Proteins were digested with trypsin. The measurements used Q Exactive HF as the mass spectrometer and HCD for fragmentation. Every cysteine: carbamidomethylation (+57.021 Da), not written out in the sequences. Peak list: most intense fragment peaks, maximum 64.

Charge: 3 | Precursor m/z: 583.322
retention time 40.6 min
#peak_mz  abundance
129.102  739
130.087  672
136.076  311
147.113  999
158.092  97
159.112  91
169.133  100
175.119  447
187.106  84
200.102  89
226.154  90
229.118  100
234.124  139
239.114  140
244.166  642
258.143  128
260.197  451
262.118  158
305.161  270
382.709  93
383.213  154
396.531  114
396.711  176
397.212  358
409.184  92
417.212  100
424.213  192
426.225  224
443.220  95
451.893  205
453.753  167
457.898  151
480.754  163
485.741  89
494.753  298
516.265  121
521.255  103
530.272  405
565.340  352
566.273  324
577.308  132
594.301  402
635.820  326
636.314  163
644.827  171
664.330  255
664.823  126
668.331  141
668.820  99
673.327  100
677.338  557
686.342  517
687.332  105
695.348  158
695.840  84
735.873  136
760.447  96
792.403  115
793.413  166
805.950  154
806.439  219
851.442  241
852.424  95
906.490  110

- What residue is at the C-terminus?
  It is lysine (K).

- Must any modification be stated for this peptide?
  No, none.

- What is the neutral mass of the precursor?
  Applying (m/z − 1.00728) × 3 yields 1746.944 Da.

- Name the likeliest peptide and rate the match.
  HTLRVEDHAQTTVIK (prob. 99%)

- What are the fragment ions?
  y1-H2O = 129.102 | y1-NH3 = 130.087 | y1 = 147.113 | internal AQ = 200.102 | internal VE = 229.118 | b2 = 239.114 | y2 = 260.197 | b7-H2O++ = 417.212 | b7++ = 426.225 | b8++ = 494.753 | b9++ = 530.272 | b10++ = 594.301 | b11-H2O++ = 635.820 | b11-NH3++ = 636.314 | b11++ = 644.827 | b12-H2O++ = 686.342 | b12++ = 695.348 | b13-H2O++ = 735.873 | y14++ = 805.950 | b7 = 851.442

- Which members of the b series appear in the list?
  b2, b7, b8, b9, b10, b11 and b12.

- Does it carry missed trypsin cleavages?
  1 altogether: after R4.